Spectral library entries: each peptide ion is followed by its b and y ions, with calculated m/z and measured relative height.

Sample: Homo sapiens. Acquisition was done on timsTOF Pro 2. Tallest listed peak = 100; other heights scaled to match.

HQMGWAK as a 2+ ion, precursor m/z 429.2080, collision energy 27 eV
218.150|42 = y(2)
266.125|67 = b(2)
397.165|70 = b(3)
404.229|14 = y(3)
454.187|100 = b(4)
461.251|91 = y(4)
592.291|95 = y(5)
640.266|41 = b(5)
711.303|69 = b(6)
720.350|86 = y(6)

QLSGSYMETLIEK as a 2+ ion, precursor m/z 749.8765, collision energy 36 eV
242.150|74 = b(2)
276.155|33 = y(2)
329.182|68 = b(3)
386.203|14 = b(4)
389.239|64 = y(3)
502.324|100 = y(4)
603.371|88 = y(5)
636.299|78 = b(6)
732.414|62 = y(6)
863.454|93 = y(7)
1026.518|52 = y(8)
1170.571|16 = y(10)
1257.603|30 = y(11)

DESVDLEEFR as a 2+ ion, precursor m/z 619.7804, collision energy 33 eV
245.077|22 = b(2)
322.187|7 = y(2)
332.109|23 = b(3)
431.177|11 = b(4)
451.230|16 = y(3)
546.204|11 = b(5)
580.273|42 = y(4)
659.288|8 = b(6)
693.357|39 = y(5)
808.384|100 = y(6)
907.452|16 = y(7)
917.373|9 = b(8)
994.484|10 = y(8)

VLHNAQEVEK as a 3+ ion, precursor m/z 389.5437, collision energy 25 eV
276.155|43 = y(2)
350.219|19 = b(3)
375.224|84 = y(3)
446.238|21 = b(8)(2+)
464.262|95 = b(4)
477.736|100 = y(8)(2+)
504.266|54 = y(4)
534.278|78 = y(9)(2+)
535.299|70 = b(5)
817.405|67 = y(7)

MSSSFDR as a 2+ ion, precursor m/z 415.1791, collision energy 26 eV
219.080|24 = b(2)
290.146|16 = y(2)
437.214|31 = y(3)
524.246|46 = y(4)
611.278|67 = y(5)
698.310|100 = y(6)